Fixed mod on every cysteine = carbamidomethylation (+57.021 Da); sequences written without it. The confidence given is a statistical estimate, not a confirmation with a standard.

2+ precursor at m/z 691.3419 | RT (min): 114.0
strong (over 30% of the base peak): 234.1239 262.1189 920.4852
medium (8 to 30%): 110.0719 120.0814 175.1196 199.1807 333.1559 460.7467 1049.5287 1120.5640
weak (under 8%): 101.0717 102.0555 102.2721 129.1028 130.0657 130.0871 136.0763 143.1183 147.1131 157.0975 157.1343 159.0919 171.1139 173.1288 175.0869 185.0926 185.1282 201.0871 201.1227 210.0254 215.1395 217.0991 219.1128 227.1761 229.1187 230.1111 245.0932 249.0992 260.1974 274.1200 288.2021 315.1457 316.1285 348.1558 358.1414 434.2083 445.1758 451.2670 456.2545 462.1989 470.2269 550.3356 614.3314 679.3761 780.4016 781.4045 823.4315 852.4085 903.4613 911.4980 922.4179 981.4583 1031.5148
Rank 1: NFAEPGSEVYLR
Conf.: 0.99
Alternative assignments: n/a
Molecular formula: C62H92N16O20
Theoretical neutral mass: 1380.6674 Da
Error: +1.4 ppm
Matched intensity: 74%
Bonds covered: 9 of 11
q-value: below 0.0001
From protein: Glycogen debranching enzyme (AGL, P35573)
Organism: Homo sapiens
Measured neutral mass: 1380.669 Da
Residues whose order the peaks leave open: N1-F2, G6-S7
Fragment assignments: [(102.0555, "Imm-E"), (120.0814, "Imm-F"), (136.0763, "Imm-Y"), (175.1196, "y1"), (201.0871, "int(AE)"), (201.1227, "int(EV-CO)"), (219.1128, "int(FA)"), (229.1187, "int(EV)"), (234.1239, "a2"), (245.0932, "b2-NH3"), (262.1189, "b2"), (288.2021, "y2"), (315.1457, "b3-H2O"), (316.1285, "b3-NH3"), (333.1559, "b3"), (348.1558, "int(FAE)"), (445.1758, "b4-NH3"), (451.2670, "y3"), (460.7467, "y8^2"), (462.1989, "b4"), (470.2269, "int(PGSEV)"), (550.3356, "y4"), (679.3761, "y5"), (823.4315, "y7"), (903.4613, "y8-NH3"), (920.4852, "y8"), (1031.5148, "y9-H2O"), (1049.5287, "y9"), (1120.5640, "y10")]

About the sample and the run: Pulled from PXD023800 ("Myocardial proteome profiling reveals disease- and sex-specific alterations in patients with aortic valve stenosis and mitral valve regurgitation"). The specimen is from Homo sapiens. Sample details: run type: pooled QC; method: Q Exactive HF-X, label-free data-dependent acquisition, unfractionated. The protease here was trypsin. These are HCD spectra.